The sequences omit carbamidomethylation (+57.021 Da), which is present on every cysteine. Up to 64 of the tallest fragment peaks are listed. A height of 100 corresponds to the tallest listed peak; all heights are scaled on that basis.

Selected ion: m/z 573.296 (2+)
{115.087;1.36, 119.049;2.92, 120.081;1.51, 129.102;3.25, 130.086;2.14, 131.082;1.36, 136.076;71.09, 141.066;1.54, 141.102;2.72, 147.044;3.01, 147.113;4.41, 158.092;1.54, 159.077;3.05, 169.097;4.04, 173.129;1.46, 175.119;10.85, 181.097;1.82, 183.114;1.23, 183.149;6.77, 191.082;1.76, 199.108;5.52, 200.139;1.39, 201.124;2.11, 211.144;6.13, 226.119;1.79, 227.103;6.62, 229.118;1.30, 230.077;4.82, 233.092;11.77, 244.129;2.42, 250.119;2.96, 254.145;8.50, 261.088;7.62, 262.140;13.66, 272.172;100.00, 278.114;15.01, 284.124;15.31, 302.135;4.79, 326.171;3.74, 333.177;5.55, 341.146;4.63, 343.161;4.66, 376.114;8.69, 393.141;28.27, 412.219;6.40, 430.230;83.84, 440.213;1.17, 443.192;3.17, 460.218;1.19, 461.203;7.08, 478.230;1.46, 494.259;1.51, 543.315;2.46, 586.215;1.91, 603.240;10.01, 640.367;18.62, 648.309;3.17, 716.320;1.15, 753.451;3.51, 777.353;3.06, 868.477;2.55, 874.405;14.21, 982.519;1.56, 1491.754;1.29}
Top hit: YNDLPIPADK (confidence 99%)
Formula: C52H80N12O17
Calculated mass: 1144.5764 Da
Bonds covered: 9 of 9
Neutral mass: 1144.577 Da
Annotation:
m/z 430.230: y(4)
m/z 136.076: imm Y
m/z 393.141: b(3)
m/z 640.367: y(6)
m/z 284.124: internal-PAD
m/z 278.114: b(2)
m/z 262.140: y(2)
m/z 376.114: b(3)-NH3
m/z 261.088: b(2)-NH3
m/z 183.149: internal-LP-CO
m/z 412.219: y(4)-H2O
m/z 211.144: internal-LP
m/z 333.177: y(3)
m/z 230.077: internal-ND
m/z 343.161: internal-NDL
m/z 147.113: y(1)
m/z 169.097: internal-PA
m/z 326.171: internal-DLP
m/z 753.451: y(7)
m/z 129.102: y(1)-H2O
m/z 250.119: a(2)
m/z 141.102: internal-PA-CO
m/z 868.477: y(8)
m/z 543.315: y(5)
m/z 244.129: y(2)-H2O
m/z 130.086: y(1)-NH3
m/z 201.124: internal-DL-CO
m/z 982.519: y(9)
m/z 494.259: internal-PIPAD
m/z 229.118: internal-DL
m/z 440.213: internal-NDLP

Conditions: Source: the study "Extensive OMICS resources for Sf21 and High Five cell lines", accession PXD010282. Species listed for the study: Spodoptera frugiperda and Trichoplusia ni. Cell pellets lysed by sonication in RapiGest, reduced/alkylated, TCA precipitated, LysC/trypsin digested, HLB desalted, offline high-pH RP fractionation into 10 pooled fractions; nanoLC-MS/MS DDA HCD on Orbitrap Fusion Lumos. The proteins had been digested by trypsin. Charge deconvolution was applied to those fragments whose charge was readable.